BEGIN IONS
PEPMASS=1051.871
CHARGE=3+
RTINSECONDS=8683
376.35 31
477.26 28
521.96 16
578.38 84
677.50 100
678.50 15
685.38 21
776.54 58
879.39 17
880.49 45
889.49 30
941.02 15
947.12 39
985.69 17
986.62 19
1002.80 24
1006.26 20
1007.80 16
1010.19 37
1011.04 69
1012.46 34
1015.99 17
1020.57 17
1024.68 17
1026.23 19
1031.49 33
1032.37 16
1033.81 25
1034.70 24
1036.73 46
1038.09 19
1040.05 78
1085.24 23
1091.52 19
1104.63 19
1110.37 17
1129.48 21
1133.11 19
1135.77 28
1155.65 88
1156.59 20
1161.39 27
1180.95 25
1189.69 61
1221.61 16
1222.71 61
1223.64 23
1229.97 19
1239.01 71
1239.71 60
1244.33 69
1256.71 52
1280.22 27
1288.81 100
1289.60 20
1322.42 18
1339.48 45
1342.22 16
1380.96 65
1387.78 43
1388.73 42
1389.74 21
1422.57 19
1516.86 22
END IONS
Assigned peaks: 376.35 y1 | 477.26 y2 | 578.38 y3 | 677.50 y4 | 776.54 y5 | 889.49 y6 | 1020.57 y7 | 1135.77 y8 | 1222.71 y9 | 521.96 b8++ | 1155.65 b9 | 1256.71 b10 | 1387.78 b11 | 1516.86 b12 | 1010.19 b17++ | 1133.11 b19++ | 1189.69 b20++ | 1239.01 b21++ | 1288.81 b22++ | 1339.48 b23++ | 1380.96 b24-H2O++ | 678.50 y4 iso1 | 1156.59 b9 iso1 | 1223.64 y9 iso1 | 1388.73 b11 iso1
ID: (+229.16)-ASSPVEELLTMEDEGNSDMLVVTTK(+229.16)
How sure: 99%
Modified residues: a TMT 6/10/11-plex tag on the N-terminus and a TMT 6/10/11-plex tag on K25
Theoretical neutral mass: 3152.5874 Da
Backbone bonds with an ion: 14 of 24
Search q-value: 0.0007
From protein: Tax1-binding protein 1 (TAX1BP1, Q86VP1)

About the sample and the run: Origin (species): Homo sapiens. Protein cleavage by trypsin. Instrument: Orbitrap Fusion, CID. The fragment scans are low resolution (about ±0.5 m/z).